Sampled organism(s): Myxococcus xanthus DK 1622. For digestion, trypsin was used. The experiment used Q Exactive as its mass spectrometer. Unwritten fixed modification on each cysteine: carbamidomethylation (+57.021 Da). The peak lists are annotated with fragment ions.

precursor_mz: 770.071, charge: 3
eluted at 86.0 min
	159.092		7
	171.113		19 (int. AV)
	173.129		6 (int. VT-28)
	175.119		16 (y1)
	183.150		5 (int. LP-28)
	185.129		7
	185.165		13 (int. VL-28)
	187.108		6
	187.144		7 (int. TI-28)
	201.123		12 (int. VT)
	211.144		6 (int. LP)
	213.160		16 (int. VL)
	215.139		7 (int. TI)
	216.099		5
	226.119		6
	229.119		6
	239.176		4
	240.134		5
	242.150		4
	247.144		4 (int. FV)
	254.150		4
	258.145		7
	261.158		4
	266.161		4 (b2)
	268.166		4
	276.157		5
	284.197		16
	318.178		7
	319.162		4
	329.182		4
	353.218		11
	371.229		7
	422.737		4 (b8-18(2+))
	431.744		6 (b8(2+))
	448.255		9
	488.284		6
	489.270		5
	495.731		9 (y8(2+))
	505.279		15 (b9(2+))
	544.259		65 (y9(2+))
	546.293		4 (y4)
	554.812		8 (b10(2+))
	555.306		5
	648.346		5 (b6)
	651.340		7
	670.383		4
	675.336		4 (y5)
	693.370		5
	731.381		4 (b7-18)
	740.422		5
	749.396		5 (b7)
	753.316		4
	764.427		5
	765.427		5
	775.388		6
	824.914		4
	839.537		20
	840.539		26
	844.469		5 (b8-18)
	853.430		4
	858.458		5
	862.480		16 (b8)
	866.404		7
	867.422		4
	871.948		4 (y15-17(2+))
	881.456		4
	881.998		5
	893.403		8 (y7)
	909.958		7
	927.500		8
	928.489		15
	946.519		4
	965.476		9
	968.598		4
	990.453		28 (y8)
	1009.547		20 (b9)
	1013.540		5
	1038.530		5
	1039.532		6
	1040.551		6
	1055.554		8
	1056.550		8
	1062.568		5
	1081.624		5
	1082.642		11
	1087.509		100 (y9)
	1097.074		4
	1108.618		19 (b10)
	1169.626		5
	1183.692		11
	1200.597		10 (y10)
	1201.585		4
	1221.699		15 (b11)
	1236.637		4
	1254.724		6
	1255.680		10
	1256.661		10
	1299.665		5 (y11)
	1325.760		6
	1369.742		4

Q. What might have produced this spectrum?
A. KHPDAVTIFVLPPSMEELER
Confidence: 99%
Next best: none close